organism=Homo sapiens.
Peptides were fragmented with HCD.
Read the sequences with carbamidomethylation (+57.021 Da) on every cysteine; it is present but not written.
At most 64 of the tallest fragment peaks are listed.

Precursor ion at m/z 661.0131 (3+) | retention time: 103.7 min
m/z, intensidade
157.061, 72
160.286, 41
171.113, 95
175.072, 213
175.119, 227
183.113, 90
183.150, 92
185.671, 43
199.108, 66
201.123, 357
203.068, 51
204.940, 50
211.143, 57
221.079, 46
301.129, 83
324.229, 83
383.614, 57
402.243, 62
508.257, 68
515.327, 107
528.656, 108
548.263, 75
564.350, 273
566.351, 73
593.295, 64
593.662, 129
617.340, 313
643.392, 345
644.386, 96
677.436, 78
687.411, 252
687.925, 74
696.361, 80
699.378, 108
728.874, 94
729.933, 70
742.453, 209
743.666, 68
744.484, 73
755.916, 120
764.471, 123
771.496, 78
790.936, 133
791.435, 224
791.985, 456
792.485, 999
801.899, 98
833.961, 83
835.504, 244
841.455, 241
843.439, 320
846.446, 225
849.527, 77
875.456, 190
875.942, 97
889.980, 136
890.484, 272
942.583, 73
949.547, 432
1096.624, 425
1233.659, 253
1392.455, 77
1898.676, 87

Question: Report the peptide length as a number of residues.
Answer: The peptide has 17 residues.

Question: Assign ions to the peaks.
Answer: y1 +R (175.119), y4 +YLL (564.350), y5 +L (677.436), y6 +S (764.471), y7 +A (835.504), y8 +N (949.547), y9 +F (1096.624), y10 +H (1233.659), y10++ (617.340), y13++ +ALY (790.936), y14++ +T (841.455), y15++ +P (889.980), y15+++ (593.662), b2 +DS (203.068), a2 (175.072), y13++ M+1 (791.435), y15++ M+1 (890.484)

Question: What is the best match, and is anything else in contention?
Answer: DSPTALYHFNASLYLLR
Conf.: near certain